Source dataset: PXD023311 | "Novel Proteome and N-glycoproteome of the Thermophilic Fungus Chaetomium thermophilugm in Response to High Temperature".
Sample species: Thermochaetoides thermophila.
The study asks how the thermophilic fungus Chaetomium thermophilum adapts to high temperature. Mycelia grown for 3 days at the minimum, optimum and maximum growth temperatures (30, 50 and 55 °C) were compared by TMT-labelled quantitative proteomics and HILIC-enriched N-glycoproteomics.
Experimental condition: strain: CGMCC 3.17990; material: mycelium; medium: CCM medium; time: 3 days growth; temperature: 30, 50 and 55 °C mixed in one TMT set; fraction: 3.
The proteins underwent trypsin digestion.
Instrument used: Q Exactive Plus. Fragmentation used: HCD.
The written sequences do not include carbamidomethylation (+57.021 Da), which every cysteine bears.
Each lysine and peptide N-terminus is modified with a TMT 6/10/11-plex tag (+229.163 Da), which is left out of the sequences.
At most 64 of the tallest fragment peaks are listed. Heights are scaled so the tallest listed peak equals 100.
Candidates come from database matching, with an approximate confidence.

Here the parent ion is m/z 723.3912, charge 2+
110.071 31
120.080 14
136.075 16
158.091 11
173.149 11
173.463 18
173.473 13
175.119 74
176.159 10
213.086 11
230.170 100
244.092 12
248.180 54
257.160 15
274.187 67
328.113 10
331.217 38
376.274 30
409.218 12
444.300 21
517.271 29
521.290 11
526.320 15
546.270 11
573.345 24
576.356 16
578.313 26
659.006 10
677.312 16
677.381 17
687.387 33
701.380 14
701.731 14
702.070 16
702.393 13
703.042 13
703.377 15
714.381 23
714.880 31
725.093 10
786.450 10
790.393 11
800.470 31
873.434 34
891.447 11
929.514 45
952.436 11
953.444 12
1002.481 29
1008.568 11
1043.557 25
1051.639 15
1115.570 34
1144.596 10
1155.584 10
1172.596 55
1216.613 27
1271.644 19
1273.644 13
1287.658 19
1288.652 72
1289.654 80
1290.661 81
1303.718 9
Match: TIENLENEVR - 0.99
Molecular formula: C58[13C]4H105N16[15N]O22 | Calculated monoisotopic mass: 1444.7725 Da | Share of listed intensity explained: 46% | Cleavages seen: 9 of 9 | From protein: GIT Spa2 homology (SHD) domain-containing protein (CTHT_0060380, G0SF08) | Protein positions: 564-573 | Protein's organism: Chaetomium thermophilum | Neutral mass: 1444.768 Da | Order taken from the database: none
Fragment ions:
110.071 31 n/a
120.080 14 n/a
136.075 16 n/a
158.091 11 y1-NH3+
173.149 11 n/a
173.463 18 n/a
173.473 13 n/a
175.119 74 y1+
176.159 10 n/a
213.086 11 n/a
230.170 100 intact tag
244.092 12 int. EN
248.180 54 n/a
257.160 15 y2-NH3+
274.187 67 y2+
328.113 10 n/a
331.217 38 b1+
376.274 30 n/a
409.218 12 n/a
444.300 21 b2+
517.271 29 y4+
521.290 11 n/a
526.320 15 n/a
546.270 11 n/a
573.345 24 b3+
576.356 16 n/a
578.313 26 n/a
659.006 10 n/a
677.312 16 n/a
677.381 17 n/a
687.387 33 b4+
701.380 14 n/a
701.731 14 n/a
702.070 16 n/a
702.393 13 n/a
703.042 13 n/a
703.377 15 n/a
714.381 23 p-H2O++
714.880 31 p-NH3++
725.093 10 n/a
786.450 10 n/a
790.393 11 n/a
800.470 31 b5+
873.434 34 y7+
891.447 11 n/a
929.514 45 b6+
952.436 11 n/a
953.444 12 n/a
1002.481 29 y8+
1008.568 11 n/a
1043.557 25 b7+
1051.639 15 n/a
1115.570 34 y9+
1144.596 10 a8+
1155.584 10 n/a
1172.596 55 b8+
1216.613 27 n/a
1271.644 19 n/a
1273.644 13 n/a
1287.658 19 n/a
1288.652 72 n/a
1289.654 80 n/a
1290.661 81 n/a
1303.718 9 n/a